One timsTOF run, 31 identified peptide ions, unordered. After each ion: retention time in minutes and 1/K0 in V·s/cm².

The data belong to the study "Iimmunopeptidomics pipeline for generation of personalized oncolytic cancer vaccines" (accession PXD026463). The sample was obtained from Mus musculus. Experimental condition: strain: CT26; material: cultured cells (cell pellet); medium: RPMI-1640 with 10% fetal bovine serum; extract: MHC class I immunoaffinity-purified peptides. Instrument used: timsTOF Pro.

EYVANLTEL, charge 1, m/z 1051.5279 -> 1/K0 1.160, RT 24.7 min
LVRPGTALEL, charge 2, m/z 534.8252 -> 1/K0 0.880, RT 19.9 min
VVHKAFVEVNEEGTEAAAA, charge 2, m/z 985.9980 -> 1/K0 1.198, RT 14.9 min
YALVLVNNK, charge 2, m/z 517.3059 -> 1/K0 0.891, RT 22.1 min
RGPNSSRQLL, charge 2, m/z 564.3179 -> 1/K0 0.916, RT 9.6 min
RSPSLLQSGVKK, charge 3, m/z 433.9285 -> 1/K0 0.774, RT 9.4 min
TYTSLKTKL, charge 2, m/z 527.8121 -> 1/K0 0.915, RT 12.1 min
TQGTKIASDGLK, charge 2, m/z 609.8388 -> 1/K0 0.996, RT 9.8 min
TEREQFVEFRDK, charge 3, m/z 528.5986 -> 1/K0 0.822, RT 12.3 min
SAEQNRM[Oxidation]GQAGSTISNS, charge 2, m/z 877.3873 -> 1/K0 1.070, RT 9.0 min
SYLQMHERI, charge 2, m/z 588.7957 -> 1/K0 0.981, RT 14.2 min
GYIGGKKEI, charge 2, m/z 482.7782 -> 1/K0 0.887, RT 9.9 min
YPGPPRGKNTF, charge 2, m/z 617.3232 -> 1/K0 0.933, RT 11.6 min
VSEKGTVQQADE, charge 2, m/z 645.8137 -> 1/K0 0.941, RT 9.2 min
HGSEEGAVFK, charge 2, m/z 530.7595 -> 1/K0 0.864, RT 6.5 min
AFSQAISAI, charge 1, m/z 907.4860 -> 1/K0 0.986, RT 22.6 min
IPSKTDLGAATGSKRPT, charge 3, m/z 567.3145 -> 1/K0 0.898, RT 14.1 min
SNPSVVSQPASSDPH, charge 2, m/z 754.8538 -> 1/K0 1.056, RT 11.7 min
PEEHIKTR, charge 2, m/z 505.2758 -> 1/K0 0.867, RT 9.4 min
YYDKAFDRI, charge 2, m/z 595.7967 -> 1/K0 0.941, RT 15.5 min
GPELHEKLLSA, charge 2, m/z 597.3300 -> 1/K0 0.955, RT 16.8 min
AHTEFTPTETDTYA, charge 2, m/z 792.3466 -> 1/K0 1.057, RT 16.4 min
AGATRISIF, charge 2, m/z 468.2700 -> 1/K0 0.792, RT 19.9 min
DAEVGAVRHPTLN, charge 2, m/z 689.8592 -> 1/K0 1.056, RT 13.2 min
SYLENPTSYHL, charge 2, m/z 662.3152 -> 1/K0 0.989, RT 20.5 min
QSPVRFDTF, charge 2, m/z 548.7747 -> 1/K0 0.882, RT 19.9 min
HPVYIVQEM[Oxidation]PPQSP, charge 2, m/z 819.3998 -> 1/K0 1.060, RT 17.2 min
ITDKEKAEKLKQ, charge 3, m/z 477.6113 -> 1/K0 0.804, RT 10.3 min
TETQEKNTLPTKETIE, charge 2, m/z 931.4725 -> 1/K0 1.175, RT 12.7 min
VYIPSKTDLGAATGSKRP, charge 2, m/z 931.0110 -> 1/K0 1.163, RT 14.1 min
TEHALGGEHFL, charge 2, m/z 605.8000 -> 1/K0 0.947, RT 15.6 min